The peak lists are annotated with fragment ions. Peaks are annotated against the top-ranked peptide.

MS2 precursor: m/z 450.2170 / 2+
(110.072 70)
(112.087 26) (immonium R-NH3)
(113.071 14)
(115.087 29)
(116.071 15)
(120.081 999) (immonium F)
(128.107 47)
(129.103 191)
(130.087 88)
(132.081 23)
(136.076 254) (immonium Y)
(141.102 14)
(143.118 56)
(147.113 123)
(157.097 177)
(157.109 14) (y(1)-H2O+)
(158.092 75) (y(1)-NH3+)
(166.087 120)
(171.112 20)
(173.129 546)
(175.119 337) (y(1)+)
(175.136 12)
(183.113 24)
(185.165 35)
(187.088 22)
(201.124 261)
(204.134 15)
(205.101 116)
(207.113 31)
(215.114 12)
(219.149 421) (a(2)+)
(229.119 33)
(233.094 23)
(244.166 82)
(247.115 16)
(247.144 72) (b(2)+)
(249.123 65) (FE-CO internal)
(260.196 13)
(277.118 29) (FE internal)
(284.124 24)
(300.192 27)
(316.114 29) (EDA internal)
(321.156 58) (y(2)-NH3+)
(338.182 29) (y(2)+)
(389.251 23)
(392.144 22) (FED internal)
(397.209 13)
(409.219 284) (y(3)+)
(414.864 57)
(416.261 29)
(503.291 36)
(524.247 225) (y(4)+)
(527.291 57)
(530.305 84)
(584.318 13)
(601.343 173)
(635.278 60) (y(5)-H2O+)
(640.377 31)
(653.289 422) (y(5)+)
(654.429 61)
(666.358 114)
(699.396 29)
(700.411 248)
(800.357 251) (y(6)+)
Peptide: VFEDAYR
ID confidence: very strong
Other contenders: -
Modified residues: none; Monoisotopic mass: 898.4185 Da; Share of listed intensity explained: 53%; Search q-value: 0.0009

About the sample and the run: The sample was digested using trypsin. MS/MS acquired on Q Exactive.